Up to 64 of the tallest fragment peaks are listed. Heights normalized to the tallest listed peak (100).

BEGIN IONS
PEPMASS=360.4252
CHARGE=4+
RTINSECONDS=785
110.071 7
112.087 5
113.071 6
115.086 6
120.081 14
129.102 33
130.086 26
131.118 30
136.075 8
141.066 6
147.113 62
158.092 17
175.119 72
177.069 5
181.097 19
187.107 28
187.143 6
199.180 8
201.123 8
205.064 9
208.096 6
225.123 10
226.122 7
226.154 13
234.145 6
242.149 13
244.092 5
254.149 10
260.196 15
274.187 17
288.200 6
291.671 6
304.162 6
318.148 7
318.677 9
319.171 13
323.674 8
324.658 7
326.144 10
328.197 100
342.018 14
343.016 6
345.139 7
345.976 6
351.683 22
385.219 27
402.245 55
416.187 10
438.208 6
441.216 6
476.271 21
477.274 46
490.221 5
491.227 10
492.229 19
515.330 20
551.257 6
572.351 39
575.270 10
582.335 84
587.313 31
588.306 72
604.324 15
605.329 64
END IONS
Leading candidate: GGSHVHVFSPDGSR, probability 90%
Modifications: none; Elemental formula: C61H91N21O20; Monoisotopic mass: 1437.6749 Da; Error: -2.2 ppm; Intensity explained: 14%; Bond coverage: 4 of 13; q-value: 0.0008; Residues whose order the peaks leave open: G1-V5, V7-D11, G12-S13
Matched peaks:
* 110.071 = imm(H)
* 112.087 = imm(R-NH3)
* 120.081 = imm(F)
* 158.092 = y1-NH3+
* 175.119 = y1+
* 319.171 = y3+
* 416.187 = y4-H2O+
* 438.208 = b5+
* 492.229 = y9-H2O++
* 575.270 = b6+

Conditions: Peptides were produced with trypsin as the protease. Fragmentation: HCD; instrument: Q Exactive.